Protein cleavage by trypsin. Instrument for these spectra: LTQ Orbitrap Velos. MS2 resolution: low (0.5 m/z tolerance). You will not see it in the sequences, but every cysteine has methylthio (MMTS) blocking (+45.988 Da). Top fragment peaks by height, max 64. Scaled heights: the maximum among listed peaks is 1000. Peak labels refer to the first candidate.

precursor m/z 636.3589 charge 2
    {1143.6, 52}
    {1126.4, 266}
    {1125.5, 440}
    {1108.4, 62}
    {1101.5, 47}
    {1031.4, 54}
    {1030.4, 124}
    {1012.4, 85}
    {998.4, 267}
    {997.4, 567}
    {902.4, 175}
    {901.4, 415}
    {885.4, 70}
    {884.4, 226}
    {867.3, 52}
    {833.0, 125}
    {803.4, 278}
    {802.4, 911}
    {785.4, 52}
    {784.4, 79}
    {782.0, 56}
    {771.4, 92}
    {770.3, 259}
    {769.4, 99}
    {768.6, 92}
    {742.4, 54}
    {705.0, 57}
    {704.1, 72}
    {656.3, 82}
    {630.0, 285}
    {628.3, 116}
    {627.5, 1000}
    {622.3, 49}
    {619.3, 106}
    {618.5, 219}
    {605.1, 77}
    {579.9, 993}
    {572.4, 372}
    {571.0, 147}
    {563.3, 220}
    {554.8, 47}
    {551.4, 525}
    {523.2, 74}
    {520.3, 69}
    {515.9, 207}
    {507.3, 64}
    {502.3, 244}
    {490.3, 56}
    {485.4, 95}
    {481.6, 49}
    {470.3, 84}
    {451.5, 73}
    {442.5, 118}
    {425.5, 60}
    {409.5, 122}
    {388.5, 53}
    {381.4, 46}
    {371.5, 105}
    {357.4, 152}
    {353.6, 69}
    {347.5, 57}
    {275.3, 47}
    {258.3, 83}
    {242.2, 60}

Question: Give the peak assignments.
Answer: 502.3 = y4; 515.9 = y8^2+; 551.4 = y9^2+; 563.3 = b10^2+; 579.9 = y10^2+; 622.3 = y5-NH3; 627.5 = precursor-H2O^2+; 742.4 = a7; 770.3 = b7; 771.4 = b7 iso1; 784.4 = y6-H2O; 802.4 = y6; 803.4 = y6 iso1; 867.3 = b8-NH3; 884.4 = b8; 885.4 = b8 iso1; 901.4 = y7; 902.4 = y7 iso1; 997.4 = b9; 998.4 = b9 iso1; 1012.4 = y8-H2O; 1030.4 = y8; 1031.4 = y8 iso1; 1101.5 = y9; 1125.5 = b10; 1126.4 = b10 iso1

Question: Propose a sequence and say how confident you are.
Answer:
- IGAEVYHNLKK (very strong, 99%)